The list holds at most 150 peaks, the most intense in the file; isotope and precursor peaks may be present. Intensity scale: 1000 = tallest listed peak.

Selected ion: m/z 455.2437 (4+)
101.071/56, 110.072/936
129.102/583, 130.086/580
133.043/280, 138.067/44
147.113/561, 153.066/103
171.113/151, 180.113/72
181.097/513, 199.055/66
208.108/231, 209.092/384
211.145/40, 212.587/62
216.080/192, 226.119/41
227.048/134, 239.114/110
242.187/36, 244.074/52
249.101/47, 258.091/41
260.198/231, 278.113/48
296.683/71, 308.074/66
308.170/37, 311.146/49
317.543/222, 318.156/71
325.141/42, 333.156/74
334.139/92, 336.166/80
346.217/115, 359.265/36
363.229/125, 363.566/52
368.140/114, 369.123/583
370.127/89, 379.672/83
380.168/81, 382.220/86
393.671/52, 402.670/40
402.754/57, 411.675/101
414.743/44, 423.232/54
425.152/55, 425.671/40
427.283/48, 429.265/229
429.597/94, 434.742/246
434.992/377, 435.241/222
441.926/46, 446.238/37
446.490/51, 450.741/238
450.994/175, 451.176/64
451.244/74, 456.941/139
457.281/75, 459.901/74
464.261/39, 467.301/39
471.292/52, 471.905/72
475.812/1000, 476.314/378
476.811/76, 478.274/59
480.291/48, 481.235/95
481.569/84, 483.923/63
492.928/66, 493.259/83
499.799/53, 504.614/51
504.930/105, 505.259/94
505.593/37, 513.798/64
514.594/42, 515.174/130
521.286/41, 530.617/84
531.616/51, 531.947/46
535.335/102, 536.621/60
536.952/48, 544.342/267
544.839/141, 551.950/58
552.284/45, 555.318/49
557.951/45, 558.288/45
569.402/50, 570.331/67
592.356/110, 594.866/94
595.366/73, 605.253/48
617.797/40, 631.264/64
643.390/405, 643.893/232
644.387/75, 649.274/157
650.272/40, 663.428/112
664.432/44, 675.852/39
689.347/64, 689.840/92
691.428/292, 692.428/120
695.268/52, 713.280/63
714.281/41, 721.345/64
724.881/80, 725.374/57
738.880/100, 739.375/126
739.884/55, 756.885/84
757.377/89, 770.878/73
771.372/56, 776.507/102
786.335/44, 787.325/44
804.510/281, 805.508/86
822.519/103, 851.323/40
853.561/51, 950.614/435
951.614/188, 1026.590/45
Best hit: QPC[Carbamidomethyl]M[Oxidation]PTHPQRPLVLK
Estimated probability: 99%
Modified residues: carbamidomethylation on C3 and oxidation on M4; Elemental formula: C79H132N24O21S2; Calculated monoisotopic mass: 1816.9440 Da; Precursor mass error: +0.9 ppm; Intensity explained: 59%; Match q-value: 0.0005; Order not shown by the fragments: Q9-R10, P11-L12
What each peak is: 101.071 is a1, 110.072 is H immonium, 129.102 is y1-H2O, 130.086 is y1-NH3, 133.043 is C(cam) immonium, 147.113 is y1, 208.108 is b2-H2O, 209.092 is b2-NH3, 211.145 is internal-PL, 226.119 is b2, 239.114 is internal-TH, 242.187 is y2-H2O, 258.091 is internal-PC[Carbamidomethyl], 260.198 is y2, 308.074 is internal-C[Carbamidomethyl]M[Oxidation], 317.543 is y8^3, 318.156 is internal-PTH-H2O, 336.166 is internal-PTH, 359.265 is y3, 363.229 is y9^3, 363.566 is y9^3+i, 368.140 is b3-H2O, 369.123 is b3-NH3, 370.127 is b3-NH3+i, 382.220 is internal-PQR, 423.232 is y14^4, 425.671 is b7-H2O^2, 427.283 is y7^2, 429.265 is y11^3, 429.597 is y11^3+i, 450.741 is prec-H2O^4, 450.994 is prec-H2O^4+i, 451.244 is prec-H2O^4+2i, 467.301 is y8-NH3^2, 475.812 is y8^2, 476.314 is y8^2+i, 476.811 is y8^2+2i, 478.274 is y12^3, 515.174 is b4-H2O, 544.342 is y9^2, 544.839 is y9^2+i, 557.951 is b14^3, 558.288 is b14^3+i, 569.402 is y5, 592.356 is internal-PQRPL, 594.866 is y10^2, 595.366 is y10^2+i, 643.390 is y11^2, 643.893 is y11^2+i, 691.428 is internal-PQRPLV, 692.428 is internal-PQRPLV+i, 713.280 is b6-H2O, 714.281 is b6-H2O+i, 721.345 is b12-H2O^2, 770.878 is b13-H2O^2, 851.323 is b7-NH3, 853.561 is y7, 950.614 is y8, 951.614 is y8+i

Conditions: Cleavage enzyme: trypsin. The spectra come from Q Exactive, and fragmentation was by HCD.